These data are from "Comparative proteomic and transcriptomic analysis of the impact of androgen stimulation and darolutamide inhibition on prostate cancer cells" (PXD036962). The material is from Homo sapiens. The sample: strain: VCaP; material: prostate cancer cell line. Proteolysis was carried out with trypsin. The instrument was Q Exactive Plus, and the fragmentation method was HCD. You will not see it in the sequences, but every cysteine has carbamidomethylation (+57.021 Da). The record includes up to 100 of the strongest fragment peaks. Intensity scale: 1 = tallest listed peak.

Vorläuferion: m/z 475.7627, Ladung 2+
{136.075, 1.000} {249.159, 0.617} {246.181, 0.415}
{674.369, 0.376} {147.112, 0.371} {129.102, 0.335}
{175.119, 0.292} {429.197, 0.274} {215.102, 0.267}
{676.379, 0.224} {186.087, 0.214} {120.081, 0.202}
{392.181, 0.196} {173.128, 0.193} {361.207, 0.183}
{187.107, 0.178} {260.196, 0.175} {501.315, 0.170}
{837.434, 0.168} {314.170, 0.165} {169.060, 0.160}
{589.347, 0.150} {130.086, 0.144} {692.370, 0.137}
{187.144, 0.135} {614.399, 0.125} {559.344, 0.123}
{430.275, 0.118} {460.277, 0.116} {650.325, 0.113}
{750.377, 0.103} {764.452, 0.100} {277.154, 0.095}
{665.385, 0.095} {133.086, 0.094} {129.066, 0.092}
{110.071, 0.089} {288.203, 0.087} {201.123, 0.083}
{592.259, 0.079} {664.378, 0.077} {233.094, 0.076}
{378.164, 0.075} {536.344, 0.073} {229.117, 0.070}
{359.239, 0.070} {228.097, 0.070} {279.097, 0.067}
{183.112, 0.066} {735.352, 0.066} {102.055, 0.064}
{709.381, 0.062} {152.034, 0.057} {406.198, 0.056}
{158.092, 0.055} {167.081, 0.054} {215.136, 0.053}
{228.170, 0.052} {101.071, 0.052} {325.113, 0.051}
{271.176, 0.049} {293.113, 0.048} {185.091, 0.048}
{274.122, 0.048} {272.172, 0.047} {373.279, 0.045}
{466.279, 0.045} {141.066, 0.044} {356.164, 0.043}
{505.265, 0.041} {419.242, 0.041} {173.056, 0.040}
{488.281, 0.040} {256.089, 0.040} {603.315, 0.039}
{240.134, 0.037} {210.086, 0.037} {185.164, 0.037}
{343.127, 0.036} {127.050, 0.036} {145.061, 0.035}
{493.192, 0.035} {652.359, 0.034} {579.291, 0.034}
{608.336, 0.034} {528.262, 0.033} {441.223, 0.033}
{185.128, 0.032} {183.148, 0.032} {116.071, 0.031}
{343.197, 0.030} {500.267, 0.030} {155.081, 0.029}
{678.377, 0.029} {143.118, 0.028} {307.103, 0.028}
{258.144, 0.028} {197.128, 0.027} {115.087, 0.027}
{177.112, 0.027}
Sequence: LYDVVDVK [99%]
Modifications: none
Elemental formula: C44H71N9O14
Precursor mass error: -1.3 ppm
Backbone bonds with an ion: 7 of 7
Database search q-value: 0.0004
Source protein: Ganglioside-induced differentiation-associated protein 2 (GDAP2, Q9NXN4)
Protein positions: 409-416
Taxon: Homo sapiens
Measured neutral mass: 949.511 Da
Annotation:
| m/z | ion |
|---|---|
| 136.08 | Y immonium |
| 249.16 | a2 |
| 246.18 | y2 |
| 674.37 | y6 |
| 147.11 | y1 |
| 129.10 | y1-18 |
| 429.20 | internal DVVD |
| 392.18 | b3 |
| 361.21 | y3 |
| 837.43 | y7 |
| 314.17 | internal DVV |
| 130.09 | y1-17 |
| 559.34 | y5 |
| 460.28 | y4 |
| 277.15 | b2 |
| 378.16 | internal YDV |
| 228.17 | y2-18 |
| 343.20 | y3-18 |
Probable second peptide in the scan: TVFDEAIR, 2+, precursor 475.75. Ions: y1 175.12, b2 201.12, y2 288.20, y3 359.24, y4 488.28, b5 592.26, y6 750.38